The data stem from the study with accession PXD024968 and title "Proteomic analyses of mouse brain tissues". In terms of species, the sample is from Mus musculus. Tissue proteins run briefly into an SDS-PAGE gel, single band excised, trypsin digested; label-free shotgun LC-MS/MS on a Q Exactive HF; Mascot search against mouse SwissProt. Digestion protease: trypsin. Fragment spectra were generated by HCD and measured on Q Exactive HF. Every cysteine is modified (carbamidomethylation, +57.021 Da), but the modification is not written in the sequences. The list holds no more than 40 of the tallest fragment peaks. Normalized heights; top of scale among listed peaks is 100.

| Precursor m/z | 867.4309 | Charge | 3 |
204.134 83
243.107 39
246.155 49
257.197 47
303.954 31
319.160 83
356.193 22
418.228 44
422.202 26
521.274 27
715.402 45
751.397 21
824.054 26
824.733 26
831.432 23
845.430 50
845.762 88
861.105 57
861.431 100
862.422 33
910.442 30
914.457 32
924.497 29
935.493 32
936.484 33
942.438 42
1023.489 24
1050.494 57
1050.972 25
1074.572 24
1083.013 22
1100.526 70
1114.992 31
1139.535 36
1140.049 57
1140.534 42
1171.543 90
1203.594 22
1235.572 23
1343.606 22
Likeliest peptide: QNLTVKDVTKEDQGEYSFVVDGK selected as M+1 (fairly high)
Explained intensity: 32% | Backbone bonds with an ion: 9 of 22 | Species: Mus musculus | Measured neutral mass: 2599.271 Da (M+1 peak) | Stretches of unproven order: Q1-N2, T4-E11, D12-Q13, G14-E15, S17-V19, G22-K23
Assigned peaks: y2 at 204.13, b2 at 243.11, y3 at 319.16, b3 at 356.19, y4 at 418.23, y7 at 751.40, precursor-NH3+++ at 861.43, y8 at 914.46, b19-NH3++ at 1083.01, y10 at 1100.53, y12 at 1343.61